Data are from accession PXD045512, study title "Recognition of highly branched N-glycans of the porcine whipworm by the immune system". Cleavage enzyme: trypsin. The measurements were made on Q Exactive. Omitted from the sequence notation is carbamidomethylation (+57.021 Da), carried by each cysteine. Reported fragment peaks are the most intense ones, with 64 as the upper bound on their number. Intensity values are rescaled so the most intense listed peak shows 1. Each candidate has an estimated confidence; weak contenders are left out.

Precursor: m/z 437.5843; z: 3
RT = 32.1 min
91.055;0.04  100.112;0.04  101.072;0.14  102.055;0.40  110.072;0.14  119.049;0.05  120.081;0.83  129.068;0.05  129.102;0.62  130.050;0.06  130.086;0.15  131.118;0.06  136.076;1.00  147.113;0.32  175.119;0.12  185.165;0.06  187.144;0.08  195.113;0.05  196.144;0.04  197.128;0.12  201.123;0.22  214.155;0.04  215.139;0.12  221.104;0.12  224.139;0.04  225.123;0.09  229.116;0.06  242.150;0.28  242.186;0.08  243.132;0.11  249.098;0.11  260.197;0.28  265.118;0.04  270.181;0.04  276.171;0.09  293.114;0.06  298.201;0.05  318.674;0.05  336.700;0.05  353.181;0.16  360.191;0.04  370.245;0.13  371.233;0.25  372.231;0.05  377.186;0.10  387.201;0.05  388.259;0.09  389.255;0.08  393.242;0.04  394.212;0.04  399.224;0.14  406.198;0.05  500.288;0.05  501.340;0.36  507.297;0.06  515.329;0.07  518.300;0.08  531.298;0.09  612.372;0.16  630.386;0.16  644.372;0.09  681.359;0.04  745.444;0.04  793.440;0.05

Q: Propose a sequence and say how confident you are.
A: FKLEYELQLK
Reliability: 99%

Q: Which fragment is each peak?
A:
mz,ion
147.113,y1 +K
260.197,y2 +L
388.259,y3 +Q
501.340,y4 +L
630.386,y5 +E
793.440,y6 +Y
276.171,b2 +FK
389.255,b3 +L
518.300,b4 +E
681.359,b5 +Y
129.102,y1-18
130.086,y1-17
242.186,y2-18
370.245,y3-18
371.233,y3-17
612.372,y5-18
372.231,b3-17
500.288,b4-18
214.155,int LQ-28
215.139,int LE-28
225.123,int LE-18
242.150,int LQ
243.132,int LE
265.118,int EY-28
293.114,int EY
406.198,int LEY
101.072,immonium Q
102.055,immonium E
120.081,immonium F
136.076,immonium Y

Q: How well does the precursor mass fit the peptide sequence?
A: Theoretical m/z 437.5833; mass error +2.2 ppm.